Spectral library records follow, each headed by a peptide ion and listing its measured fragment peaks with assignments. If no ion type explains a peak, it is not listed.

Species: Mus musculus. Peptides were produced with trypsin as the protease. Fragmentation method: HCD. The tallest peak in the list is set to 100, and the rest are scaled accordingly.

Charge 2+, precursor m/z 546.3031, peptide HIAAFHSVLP
373.690: 100 b7-H2O++
382.695: 75 b7++
110.072: 70 imm. H
223.155: 52 a2+
339.179: 52 b6++
540.293: 35 b5+
251.150: 33 b2+
116.071: 28 y1+
423.224: 24 b8-H2O++
229.155: 14 y2+
746.372: 10 b7-H2O+
393.224: 10 b4+
845.443: 5 b8-H2O+
512.298: 5 a5+
863.454: 5 b8+
764.382: 4 b7+
427.209: 4 int AAFH
120.081: 3 imm. F
Chance of being right: 99%